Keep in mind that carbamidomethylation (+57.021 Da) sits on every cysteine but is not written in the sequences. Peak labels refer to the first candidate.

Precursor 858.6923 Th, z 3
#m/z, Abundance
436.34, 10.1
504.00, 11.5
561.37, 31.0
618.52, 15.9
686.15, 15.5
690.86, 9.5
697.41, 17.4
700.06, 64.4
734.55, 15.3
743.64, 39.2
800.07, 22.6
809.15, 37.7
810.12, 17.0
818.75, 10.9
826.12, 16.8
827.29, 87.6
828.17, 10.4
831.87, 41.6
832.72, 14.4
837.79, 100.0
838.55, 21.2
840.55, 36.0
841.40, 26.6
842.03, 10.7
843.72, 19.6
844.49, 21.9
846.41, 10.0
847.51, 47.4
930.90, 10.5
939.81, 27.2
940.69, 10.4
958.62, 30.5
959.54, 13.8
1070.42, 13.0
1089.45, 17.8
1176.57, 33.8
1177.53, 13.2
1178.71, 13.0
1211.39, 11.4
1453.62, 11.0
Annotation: 700.06 -> b14(2+); 743.64 -> b15(2+); 809.15 -> b16(2+); 1176.57 -> y10; 561.37 -> b11(2+); 958.62 -> y8; 939.81 -> b18(2+); 800.07 -> b16-H2O(2+); 844.49 -> y7; 1089.45 -> y9; 697.41 -> y6; 618.52 -> b13(2+); 734.55 -> b15-H2O(2+); 959.54 -> y8 isotope; 1177.53 -> y10 isotope; 1070.42 -> b20(2+); 504.00 -> b10(2+); 1453.62 -> y13; 436.34 -> y4
Best candidate: GPPSR[Methyl]GGHMDDGGYSMNFNM[Oxidation]SSSR
Match confidence: 90%
Not ruled out: none
Modified residues: methylation on R5 and oxidation on M20
Chemical formula: C103H156N34O38S3
Precursor mass error: +2.7 ppm
Share of listed intensity explained: 45%
Backbone bonds with an ion: 9 of 23
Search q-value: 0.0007
Neutral mass: 2573.055 Da
Residues whose order the peaks leave open: G1-D10, N19-M20, S21-R24

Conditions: Sample: Homo sapiens. The study maps monomethyl-arginine and asymmetric dimethyl-arginine sites at proteome level in colorectal cancer tissue. Tissue extracts from 10 patients with stage II and III disease were pooled, digested, and methylarginine peptides were enriched with either an MMA or an ADMA motif antibody kit. Each enrichment was analysed by replicate injections. Recorded for this sample: material: colon tumour tissue, pooled from 10 patients; clinical group: colorectal cancer stage II and III. The enzyme used for digestion was trypsin. Mass spectrometer: LTQ Orbitrap Velos. Fragmentation method: CID. Low-resolution MS/MS; allow 0.5 m/z on fragment masses.